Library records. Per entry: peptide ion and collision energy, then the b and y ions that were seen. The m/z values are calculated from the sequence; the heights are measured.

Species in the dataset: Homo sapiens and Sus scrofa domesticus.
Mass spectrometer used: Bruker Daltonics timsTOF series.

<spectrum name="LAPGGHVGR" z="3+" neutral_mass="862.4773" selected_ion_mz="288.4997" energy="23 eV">
<mass>232.1404 234.6375 291.6590 331.2088 340.1854 468.2677 525.2892 582.3107 679.3635</mass>
<ab>0.281 0.349 0.387 0.360 0.164 0.414 0.240 1.000 0.158</ab>
<ann>"y2" "y4^2+" "y6^2+" "y3" "y7^2+" "y4" "y5" "y6" "y7"</ann>
</spectrum>

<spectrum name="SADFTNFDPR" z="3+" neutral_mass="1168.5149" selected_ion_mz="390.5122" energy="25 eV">
<mass>272.1717 274.1034 387.1987 421.1718 522.2195 534.2671 648.3100 749.3577</mass>
<ab>1.000 0.293 0.329 0.173 0.121 0.388 0.072 0.068</ab>
<ann>"y2" "b3" "y3" "b4" "b5" "y4" "y5" "y6"</ann>
</spectrum>

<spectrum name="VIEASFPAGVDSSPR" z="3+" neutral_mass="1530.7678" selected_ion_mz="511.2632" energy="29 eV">
<mass>359.2037 413.2395 443.2249 446.2358 500.2715 560.2751 561.2627 647.3399 660.3149 660.3311 717.3526 744.3926 788.3897 815.4298 885.4424 1032.5109 1190.5801</mass>
<ab>0.441 0.123 0.559 1.000 0.419 0.436 0.743 0.313 0.514 0.318 0.726 0.151 0.425 0.313 0.480 0.140 0.179</ab>
<ann>"y3" "b4" "y9^2+" "y4" "b5" "y11^2+" "y5" "b6" "y13^2+" "y6" "y7" "b7" "y8" "b8" "y9" "y10" "y12"</ann>
</spectrum>